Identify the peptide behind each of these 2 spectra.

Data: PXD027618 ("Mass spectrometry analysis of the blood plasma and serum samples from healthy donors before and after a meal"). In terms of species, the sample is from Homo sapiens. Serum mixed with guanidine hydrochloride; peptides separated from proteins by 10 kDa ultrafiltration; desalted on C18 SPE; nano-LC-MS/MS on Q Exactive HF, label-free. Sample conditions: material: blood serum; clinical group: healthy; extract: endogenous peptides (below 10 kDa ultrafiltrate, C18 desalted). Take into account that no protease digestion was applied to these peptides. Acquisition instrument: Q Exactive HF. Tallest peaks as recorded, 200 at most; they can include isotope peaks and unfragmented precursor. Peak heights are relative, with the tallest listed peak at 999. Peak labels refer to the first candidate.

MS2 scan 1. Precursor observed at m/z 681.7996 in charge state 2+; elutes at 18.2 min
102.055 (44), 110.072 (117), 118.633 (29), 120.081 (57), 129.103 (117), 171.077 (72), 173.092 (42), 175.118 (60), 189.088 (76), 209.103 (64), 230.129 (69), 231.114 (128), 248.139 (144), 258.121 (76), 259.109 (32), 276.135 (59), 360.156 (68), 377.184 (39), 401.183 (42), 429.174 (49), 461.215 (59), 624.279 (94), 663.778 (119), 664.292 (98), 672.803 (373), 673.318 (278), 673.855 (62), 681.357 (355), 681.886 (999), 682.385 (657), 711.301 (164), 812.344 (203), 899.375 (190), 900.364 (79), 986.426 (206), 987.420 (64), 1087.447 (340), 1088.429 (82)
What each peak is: y4 461.215 | y5 +Y 624.279 | y6 +S 711.301 | y7 +T 812.344 | y8 +S 899.375 | y9 +S 986.426 | y10 +T 1087.447 | b2 +QF 276.135 | b3 +T 377.184 | b2-H2O 258.121 | b2-NH3 259.109 | b3-NH3 360.156 | a2 248.139 | p-H2O(2+) 672.803 | internal TS-H2O 171.077 | internal TS 189.088 | imm. F 120.081 | y9+i 987.420
Possible identities:
1. QFTSSTSYNRGD (prob. 99%)
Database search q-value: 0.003
Protein match: Fibrinogen alpha chain (FGA, P02671)
Position in protein: 582-593

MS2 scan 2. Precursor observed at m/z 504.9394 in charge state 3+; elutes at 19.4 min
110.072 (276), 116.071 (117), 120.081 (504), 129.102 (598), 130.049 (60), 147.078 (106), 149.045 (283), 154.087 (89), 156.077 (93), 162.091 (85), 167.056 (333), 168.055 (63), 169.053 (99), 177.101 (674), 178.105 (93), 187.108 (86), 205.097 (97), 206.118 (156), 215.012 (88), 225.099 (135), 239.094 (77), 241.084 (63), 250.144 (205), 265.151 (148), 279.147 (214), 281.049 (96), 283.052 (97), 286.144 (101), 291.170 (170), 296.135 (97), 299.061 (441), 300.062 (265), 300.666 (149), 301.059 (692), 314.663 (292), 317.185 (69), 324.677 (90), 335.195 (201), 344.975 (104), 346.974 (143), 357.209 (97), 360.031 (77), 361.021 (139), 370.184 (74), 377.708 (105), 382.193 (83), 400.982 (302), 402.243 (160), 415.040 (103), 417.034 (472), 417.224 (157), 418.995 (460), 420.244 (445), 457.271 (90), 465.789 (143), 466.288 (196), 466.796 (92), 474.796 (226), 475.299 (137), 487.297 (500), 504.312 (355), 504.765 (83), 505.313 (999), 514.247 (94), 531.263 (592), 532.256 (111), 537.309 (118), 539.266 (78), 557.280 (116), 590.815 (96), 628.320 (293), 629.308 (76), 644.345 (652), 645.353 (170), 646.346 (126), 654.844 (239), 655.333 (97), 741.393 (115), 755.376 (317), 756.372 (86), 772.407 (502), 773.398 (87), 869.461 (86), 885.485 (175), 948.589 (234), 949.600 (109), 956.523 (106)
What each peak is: y1 +Q 147.078 | y3 +NR 417.224 | y4 +N 531.263 | y5 +L 644.345 | y6 +Q 772.407 | y7 +L 885.485 | y8 +A 956.523 | y10(2+) +SH 590.815 | b2 +GF 205.097 | b5 +KSH 557.280 | b5(2+) 279.147 | b6 +A 628.320 | b6(2+) 314.663 | b7 +L 741.393 | b8 +Q 869.461 | y1-NH3 130.049 | y4-NH3 514.247 | y6-NH3 755.376 | y11-NH3(2+) 646.346 | b5-H2O 539.266 | a2 177.101 | internal SHA 296.135 | imm. H 110.072 | imm. F 120.081 | a2+i 178.105 | y5+i 645.353
Possible identities:
1. GFKSHALQLNNRQ (prob. 99%)
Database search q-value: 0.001